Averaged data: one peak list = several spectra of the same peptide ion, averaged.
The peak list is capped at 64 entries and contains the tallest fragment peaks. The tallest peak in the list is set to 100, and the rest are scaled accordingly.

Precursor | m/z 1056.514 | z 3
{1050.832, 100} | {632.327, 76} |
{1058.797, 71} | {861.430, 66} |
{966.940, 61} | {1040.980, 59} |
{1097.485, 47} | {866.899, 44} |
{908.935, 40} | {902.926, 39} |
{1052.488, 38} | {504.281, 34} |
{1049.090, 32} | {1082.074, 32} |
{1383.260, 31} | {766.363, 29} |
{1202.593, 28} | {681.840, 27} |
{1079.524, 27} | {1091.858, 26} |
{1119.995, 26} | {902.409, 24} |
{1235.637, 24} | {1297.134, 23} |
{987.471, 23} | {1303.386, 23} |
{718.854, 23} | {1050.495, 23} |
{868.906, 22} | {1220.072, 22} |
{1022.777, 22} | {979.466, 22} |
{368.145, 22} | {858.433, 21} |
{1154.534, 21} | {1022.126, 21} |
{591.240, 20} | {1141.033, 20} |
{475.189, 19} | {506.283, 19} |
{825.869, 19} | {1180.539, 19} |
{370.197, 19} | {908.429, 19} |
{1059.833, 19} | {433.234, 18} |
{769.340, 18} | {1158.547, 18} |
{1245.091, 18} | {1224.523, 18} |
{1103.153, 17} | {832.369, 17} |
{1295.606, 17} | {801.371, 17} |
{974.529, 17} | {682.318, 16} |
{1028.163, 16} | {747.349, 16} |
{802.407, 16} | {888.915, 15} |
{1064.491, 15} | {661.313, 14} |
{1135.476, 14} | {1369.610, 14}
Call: SPFSYVSGSVLHQDDIAEFNLQTQAQSAK, probability 90%
Modified residues: none | Elemental formula: C139H211N37O48 | Explained intensity: 35% | Residues the ladder does not order: S1-I16, F19-N20, Q22-T23, Q26-K29
Peak annotations: y4 at 433.234; y5 at 504.281; y6 at 632.327; y8 at 861.430; y9 at 974.529; y11 at 1235.637; b16^2 at 866.899; b17^2 at 902.409; b18^2 at 966.940; b20^2 at 1097.485; y14-17^2 at 766.363; b15-18^2 at 801.371; p-18^3 at 1050.495; p-17^3 at 1050.832; b17^2 isotope at 902.926

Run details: The sample derives from Zea mays. Fragmentation = CID.